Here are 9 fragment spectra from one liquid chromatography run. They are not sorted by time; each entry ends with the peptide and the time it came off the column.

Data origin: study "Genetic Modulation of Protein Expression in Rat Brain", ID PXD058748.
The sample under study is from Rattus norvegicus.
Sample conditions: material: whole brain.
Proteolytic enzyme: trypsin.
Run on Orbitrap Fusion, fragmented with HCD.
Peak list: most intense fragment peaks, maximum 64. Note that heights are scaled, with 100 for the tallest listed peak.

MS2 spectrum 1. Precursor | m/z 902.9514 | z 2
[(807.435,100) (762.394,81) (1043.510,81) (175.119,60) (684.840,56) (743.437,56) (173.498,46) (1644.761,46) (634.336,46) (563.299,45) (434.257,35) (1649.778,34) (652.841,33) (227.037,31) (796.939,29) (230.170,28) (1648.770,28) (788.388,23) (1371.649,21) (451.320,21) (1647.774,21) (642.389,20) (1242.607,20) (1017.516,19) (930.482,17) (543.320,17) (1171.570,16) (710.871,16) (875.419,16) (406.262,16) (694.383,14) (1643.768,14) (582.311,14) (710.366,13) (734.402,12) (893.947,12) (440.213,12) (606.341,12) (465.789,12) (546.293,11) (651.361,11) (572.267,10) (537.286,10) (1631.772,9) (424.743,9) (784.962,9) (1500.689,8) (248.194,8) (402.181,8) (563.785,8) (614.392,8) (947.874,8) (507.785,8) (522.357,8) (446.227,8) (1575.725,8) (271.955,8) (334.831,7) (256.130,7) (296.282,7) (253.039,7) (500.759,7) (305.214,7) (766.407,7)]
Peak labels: y(1) 175.119; internal-PAS 256.130; cleaved tag 305.214; a(1) 406.262; b(1) 434.257; internal-PASPS 440.213; b(2) 563.299; a(3) 606.341; b(3) 634.336; a(4) 734.402; b(4) 762.394; y(7) 788.388; y(8) 875.419; precursor-H2O++ 893.947; b(6) 930.482; b(7) 1017.516; y(10) 1043.510; y(11) 1171.570; y(12) 1242.607; y(13) 1371.649
First choice: (+304.21)-EEAQPASPSSVQDR
ID confidence: 0.99
RT (min): 16.5

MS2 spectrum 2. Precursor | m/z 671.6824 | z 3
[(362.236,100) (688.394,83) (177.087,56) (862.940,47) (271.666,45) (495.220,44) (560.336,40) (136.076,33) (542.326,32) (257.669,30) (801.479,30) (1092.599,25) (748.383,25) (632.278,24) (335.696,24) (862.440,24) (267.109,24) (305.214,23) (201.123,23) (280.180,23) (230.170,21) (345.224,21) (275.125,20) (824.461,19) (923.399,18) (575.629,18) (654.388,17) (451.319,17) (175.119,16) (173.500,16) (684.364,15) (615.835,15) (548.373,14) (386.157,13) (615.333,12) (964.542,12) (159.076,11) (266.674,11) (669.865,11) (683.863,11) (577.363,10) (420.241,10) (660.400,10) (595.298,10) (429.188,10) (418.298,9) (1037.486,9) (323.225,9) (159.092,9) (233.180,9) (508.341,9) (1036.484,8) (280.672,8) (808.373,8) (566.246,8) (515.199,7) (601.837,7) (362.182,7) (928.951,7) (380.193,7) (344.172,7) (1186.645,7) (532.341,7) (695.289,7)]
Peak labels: immonium Y 136.076; y(2)-H2O 159.076; y(2) 177.087; cleaved tag 305.214; internal-HEL-H2O 362.182; b(1) 362.236; internal-HEL 380.193; internal-YQH 429.188; internal-HELD 495.220; a(3) 532.341; b(3)-H2O 542.326; b(3) 560.336; internal-YQHH 566.246; b(8)++ 615.333; b(8)++ iso1 615.835; a(4) 660.400; b(9)++ 683.863; b(9)++ iso1 684.364; b(4) 688.394; b(10)++ 748.383; b(5) 801.479; b(12)++ 862.440; b(12)++ iso1 862.940; b(6) 964.542; b(7) 1092.599
First choice: (+304.21)-GPTQIYQHHELDLSA
ID confidence: 0.99
RT (min): 51.1

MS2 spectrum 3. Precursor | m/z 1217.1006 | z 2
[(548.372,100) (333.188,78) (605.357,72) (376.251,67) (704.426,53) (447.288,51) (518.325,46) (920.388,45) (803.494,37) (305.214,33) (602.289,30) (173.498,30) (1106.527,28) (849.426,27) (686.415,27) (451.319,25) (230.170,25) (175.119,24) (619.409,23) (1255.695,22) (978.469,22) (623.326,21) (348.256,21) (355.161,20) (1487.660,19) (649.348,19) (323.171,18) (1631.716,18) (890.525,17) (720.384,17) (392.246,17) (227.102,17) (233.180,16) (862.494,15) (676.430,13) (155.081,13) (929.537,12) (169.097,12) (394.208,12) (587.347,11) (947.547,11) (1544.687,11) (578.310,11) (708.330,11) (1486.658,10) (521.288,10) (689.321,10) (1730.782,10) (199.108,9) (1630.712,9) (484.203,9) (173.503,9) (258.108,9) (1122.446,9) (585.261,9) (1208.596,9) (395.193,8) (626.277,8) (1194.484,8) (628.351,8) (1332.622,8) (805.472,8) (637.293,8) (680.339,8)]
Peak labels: internal-GP 155.081; y(1) 175.119; cleaved tag 305.214; y(3) 333.188; a(1) 348.256; b(1) 376.251; b(2) 447.288; b(3) 518.325; y(6)-NH3 585.261; b(4)-H2O 587.347; y(6) 602.289; b(4) 605.357; a(5) 676.430; b(5)-H2O 686.415; y(7) 689.321; b(5) 704.426; b(6) 803.494; b(7) 890.525; y(9) 920.388; b(8)-H2O 929.537; b(8) 947.547; y(11) 1122.446; precursor-NH3++ 1208.596; y(15) 1486.658; y(17) 1630.712; y(17) iso1 1631.716
First choice: (+304.21)-AAASVVSGPPVASDC(+57.02)ASPGDSAR
ID confidence: 0.99
RT (min): 39.8

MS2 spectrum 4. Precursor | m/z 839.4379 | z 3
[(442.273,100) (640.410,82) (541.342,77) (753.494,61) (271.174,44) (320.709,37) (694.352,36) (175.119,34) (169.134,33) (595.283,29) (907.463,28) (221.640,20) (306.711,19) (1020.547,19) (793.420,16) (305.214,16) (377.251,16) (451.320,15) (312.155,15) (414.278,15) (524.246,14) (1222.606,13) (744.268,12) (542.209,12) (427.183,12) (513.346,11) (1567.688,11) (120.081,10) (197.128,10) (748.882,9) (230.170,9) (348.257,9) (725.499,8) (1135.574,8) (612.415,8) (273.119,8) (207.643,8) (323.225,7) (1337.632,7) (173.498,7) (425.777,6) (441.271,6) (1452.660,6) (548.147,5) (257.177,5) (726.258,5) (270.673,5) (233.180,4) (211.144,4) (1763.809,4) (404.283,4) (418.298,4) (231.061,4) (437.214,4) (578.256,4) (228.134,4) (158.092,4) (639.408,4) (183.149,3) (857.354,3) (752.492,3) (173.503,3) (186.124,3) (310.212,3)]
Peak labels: immonium F 120.081; y(1)-NH3 158.092; internal-PV-CO 169.134; y(1) 175.119; internal-LP-CO 183.149; internal-PV 197.128; internal-LP 211.144; b(1)++ 221.640; internal-LN 228.134; internal-DD 231.061; b(2)++ 271.174; y(2)-NH3 273.119; cleaved tag 305.214; internal-VLP 310.212; internal-PVD 312.155; b(3)++ 320.709; b(4)++ 377.251; a(1) 414.278; b(5)++ 425.777; internal-PVDD 427.183; y(3) 437.214; b(1) 442.273; a(2) 513.346; y(4) 524.246; b(2) 541.342; internal-PVDDD 542.209; y(5)-NH3 578.256; y(5) 595.283; a(3) 612.415; b(3) 640.410; y(6) 694.352; a(4) 725.499; b(11)++ 748.882; b(4) 753.494; y(7) 793.420; y(8) 907.463; y(9) 1020.547; y(10) 1135.574; y(11) 1222.606; y(12) 1337.632; y(13) 1452.660; y(14) 1567.688; y(16) 1763.809
First choice: (+304.21)-HVVLPVDDDSDLNVVASFDR
ID confidence: 0.99
RT (min): 89.3

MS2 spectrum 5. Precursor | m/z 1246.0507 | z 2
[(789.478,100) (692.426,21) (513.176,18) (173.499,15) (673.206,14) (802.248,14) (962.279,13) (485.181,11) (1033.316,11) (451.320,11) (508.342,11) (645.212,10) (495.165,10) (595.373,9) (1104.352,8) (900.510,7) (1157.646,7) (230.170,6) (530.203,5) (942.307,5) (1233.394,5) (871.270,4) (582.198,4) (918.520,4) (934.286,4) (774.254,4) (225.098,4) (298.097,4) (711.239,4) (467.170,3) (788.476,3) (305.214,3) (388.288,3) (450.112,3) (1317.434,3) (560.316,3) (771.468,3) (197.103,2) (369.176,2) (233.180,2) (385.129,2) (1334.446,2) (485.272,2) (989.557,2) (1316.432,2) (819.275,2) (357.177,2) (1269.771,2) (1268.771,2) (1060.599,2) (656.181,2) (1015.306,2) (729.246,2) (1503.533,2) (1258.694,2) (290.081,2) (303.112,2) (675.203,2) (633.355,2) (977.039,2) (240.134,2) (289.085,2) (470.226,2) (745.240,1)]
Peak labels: internal-SH-CO 197.103; internal-SH 225.098; internal-PAA 240.134; b(2) 289.085; internal-C(+57.02)E 290.081; internal-HC(+57.02) 298.097; internal-C(+57.02)AA 303.112; cleaved tag 305.214; internal-PAAE 369.176; internal-SHC(+57.02) 385.129; internal-C(+57.02)EC(+57.02) 450.112; y(1) 451.320; a(4) 485.181; b(4)-H2O 495.165; y(2) 508.342; b(4) 513.176; y(3) 595.373; a(5) 645.212; b(5) 673.206; y(4) 692.426; y(5)-H2O 771.468; a(6) 774.254; y(5) 789.478; b(6) 802.248; y(6)-H2O 900.510; y(6) 918.520; a(7) 934.286; b(7) 962.279; y(7) 989.557; b(8)-H2O 1015.306; b(8) 1033.316; y(8) 1060.599; b(9) 1104.352; y(9) 1157.646; b(10) 1233.394; y(10) 1258.694; b(11)-H2O 1316.432; b(11)-H2O iso1 1317.434; b(11) 1334.446
First choice: (+42.01)-MDSHC(+57.02)EC(+57.02)AAETPAAEPPSGK(+304.21)
ID confidence: 0.99
RT (min): 30.6

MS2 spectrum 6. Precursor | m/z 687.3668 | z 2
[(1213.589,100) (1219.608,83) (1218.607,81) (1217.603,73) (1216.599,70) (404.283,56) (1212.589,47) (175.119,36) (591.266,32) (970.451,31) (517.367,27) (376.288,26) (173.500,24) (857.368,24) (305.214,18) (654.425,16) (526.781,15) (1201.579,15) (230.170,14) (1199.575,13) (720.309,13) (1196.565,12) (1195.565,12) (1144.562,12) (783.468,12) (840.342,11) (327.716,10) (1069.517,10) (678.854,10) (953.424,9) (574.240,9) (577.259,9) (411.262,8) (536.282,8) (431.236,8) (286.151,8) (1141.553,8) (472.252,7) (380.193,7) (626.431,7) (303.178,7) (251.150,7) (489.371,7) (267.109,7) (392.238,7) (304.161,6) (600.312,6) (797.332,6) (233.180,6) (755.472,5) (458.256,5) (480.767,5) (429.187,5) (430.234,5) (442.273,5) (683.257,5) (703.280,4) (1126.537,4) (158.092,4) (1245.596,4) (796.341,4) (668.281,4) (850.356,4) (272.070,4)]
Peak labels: y(1)-NH3 158.092; y(1) 175.119; y(2)-NH3 286.151; y(2) 303.178; cleaved tag 305.214; a(1) 376.288; internal-IHE 380.193; b(4)++ 392.238; b(1) 404.283; y(6)++ 429.187; y(3) 431.236; b(5)++ 472.252; a(2) 489.371; b(2) 517.367; b(6)++ 536.282; y(4)-NH3 574.240; y(4) 591.266; b(7)++ 600.312; a(3) 626.431; b(3) 654.425; precursor-NH3++ 678.854; y(5)-NH3 703.280; y(5) 720.309; a(4) 755.472; b(4) 783.468; y(6)-NH3 840.342; y(6) 857.368; y(7)-NH3 953.424; y(7) 970.451
First choice: (+304.21)-VIHEC(+57.02)QQR
ID confidence: 0.99
RT (min): 14.3

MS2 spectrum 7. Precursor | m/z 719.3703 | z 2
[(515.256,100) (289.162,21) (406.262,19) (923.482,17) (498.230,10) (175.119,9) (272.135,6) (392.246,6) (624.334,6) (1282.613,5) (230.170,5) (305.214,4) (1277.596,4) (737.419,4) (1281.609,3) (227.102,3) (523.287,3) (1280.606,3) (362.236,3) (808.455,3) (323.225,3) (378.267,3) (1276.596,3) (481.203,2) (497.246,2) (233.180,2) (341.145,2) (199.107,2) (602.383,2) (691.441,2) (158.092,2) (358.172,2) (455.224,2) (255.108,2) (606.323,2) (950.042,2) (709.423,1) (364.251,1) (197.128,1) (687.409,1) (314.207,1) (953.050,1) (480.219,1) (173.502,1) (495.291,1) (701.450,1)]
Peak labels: y(1)-NH3 158.092; y(1) 175.119; internal-PE-CO 199.107; internal-PE 227.102; y(2)-NH3 272.135; y(2) 289.162; cleaved tag 305.214; internal-PEN 341.145; a(1) 364.251; b(1) 392.246; a(2) 495.291; y(4)-H2O 497.246; y(4)-NH3 498.230; y(4) 515.256; b(2) 523.287; b(3)-H2O 606.323; b(3) 624.334; a(4) 709.423; b(4) 737.419; b(5) 808.455; b(6) 923.482
First choice: (+304.21)-SMTLADPENR
ID confidence: 0.99
RT (min): 31.5

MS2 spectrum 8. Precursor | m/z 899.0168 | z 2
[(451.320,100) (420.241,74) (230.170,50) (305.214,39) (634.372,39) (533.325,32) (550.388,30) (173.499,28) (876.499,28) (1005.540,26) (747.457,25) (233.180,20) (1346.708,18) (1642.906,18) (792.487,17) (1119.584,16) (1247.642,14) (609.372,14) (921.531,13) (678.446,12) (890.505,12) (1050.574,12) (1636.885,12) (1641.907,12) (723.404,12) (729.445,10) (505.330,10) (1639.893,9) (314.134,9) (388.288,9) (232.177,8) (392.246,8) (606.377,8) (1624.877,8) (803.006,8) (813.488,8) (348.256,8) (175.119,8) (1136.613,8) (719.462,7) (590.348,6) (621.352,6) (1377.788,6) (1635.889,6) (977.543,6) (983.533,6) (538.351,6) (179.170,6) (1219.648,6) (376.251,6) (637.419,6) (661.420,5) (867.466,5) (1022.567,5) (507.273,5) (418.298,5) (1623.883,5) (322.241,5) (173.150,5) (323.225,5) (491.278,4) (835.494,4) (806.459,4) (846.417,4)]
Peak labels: cleaved tag 305.214; a(1) 392.246; b(1) 420.241; y(1) 451.320; a(2) 505.330; b(2) 533.325; y(2) 550.388; a(3) 606.377; b(3) 634.372; y(3)-NH3 661.420; y(3) 678.446; a(4) 719.462; b(4)-H2O 729.445; b(4) 747.457; y(4) 792.487; b(5) 876.499; precursor-NH3++ 890.505; y(5) 921.531; a(6) 977.543; b(6) 1005.540; y(6) 1050.574; b(7) 1119.584; a(8) 1219.648; b(8) 1247.642; b(9) 1346.708; y(9) 1377.788
First choice: (+304.21)-DLTLEENQVK(+304.21)
ID confidence: 0.99
RT (min): 52.3

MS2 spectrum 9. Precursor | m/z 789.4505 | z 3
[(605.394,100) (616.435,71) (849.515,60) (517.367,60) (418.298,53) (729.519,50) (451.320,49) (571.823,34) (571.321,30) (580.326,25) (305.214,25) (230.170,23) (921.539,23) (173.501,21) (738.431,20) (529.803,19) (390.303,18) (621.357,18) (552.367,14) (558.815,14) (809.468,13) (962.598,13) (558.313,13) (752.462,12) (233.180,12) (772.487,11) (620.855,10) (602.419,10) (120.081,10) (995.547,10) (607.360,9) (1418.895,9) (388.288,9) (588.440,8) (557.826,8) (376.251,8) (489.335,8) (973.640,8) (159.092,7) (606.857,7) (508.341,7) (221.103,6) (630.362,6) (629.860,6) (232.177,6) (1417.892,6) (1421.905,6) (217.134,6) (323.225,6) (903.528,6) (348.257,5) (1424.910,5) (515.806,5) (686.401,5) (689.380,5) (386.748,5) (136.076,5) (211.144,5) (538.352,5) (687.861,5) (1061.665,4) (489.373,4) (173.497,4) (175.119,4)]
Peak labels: immonium W 159.092; cleaved tag 305.214; a(1) 348.257; b(1) 376.251; y(1) 451.320; b(2) 489.335; b(7)++ 529.803; y(2) 552.367; b(8)-H2O++ 571.321; b(8)-H2O++ iso1 571.823; b(8)++ 580.326; b(3) 602.419; b(9)-H2O++ 620.855; b(9)++ 629.860; b(9)++ iso1 630.362; b(10)++ 686.401; y(4) 738.431; b(5)-H2O 772.487; y(5) 809.468; b(6)-H2O 903.528; b(6) 921.539; y(6) 995.547
First choice: (+304.21)-ALLSTMHTVLWAGETK(+304.21)
ID confidence: 0.99
RT (min): 93.7